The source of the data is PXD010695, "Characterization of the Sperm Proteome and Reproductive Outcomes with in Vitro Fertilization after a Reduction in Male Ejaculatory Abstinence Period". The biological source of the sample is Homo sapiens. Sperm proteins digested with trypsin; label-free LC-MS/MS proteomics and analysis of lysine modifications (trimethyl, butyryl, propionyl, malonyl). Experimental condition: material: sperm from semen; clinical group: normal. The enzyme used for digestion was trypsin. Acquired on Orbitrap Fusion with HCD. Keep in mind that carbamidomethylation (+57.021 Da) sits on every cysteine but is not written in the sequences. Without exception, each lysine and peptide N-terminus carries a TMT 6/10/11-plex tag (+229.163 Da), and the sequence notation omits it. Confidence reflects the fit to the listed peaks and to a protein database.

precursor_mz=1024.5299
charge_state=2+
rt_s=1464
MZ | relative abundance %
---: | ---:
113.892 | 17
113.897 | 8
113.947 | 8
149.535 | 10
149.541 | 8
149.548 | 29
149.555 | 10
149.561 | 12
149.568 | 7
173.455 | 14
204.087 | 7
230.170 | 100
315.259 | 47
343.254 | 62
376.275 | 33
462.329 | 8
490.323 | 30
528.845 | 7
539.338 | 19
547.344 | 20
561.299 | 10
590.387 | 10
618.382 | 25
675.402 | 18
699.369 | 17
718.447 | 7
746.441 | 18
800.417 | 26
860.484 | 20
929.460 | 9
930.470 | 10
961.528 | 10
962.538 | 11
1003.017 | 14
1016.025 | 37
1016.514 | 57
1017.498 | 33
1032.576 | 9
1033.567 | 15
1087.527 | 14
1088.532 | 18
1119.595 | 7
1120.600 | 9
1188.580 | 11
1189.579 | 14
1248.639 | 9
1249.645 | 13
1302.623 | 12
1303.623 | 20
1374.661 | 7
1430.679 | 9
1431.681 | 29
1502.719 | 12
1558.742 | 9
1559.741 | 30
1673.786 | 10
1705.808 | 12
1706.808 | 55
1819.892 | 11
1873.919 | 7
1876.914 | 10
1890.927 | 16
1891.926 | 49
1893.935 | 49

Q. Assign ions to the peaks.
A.
230.170,intact tag
315.259,a1
343.254,b1
376.275,y1
462.329,a2
490.323,b2
539.338,y2
547.344,b3
590.387,a4
618.382,b4
675.402,b5
699.369,y3
718.447,a6
746.441,b6
800.417,y4
860.484,b7
929.460,y5
930.470,y5+i
961.528,b8
962.538,b8+i
1016.025,precursor-NH3^2
1032.576,b9
1087.527,y7
1088.532,y7+i
1119.595,b10
1120.600,b10+i
1188.580,y8
1189.579,y8+i
1248.639,b11
1249.645,b11+i
1302.623,y9
1430.679,y11
1558.742,y13
1705.808,y14

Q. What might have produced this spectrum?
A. IFGAGANTASETCYK (99%)

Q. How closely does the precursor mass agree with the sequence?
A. Referenced to the computed m/z of 1024.5298, the error is +0.1 ppm.

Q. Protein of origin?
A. Disintegrin and metalloproteinase domain-containing protein 29 (ADAM29, Q9UKF5), residues 508 to 522.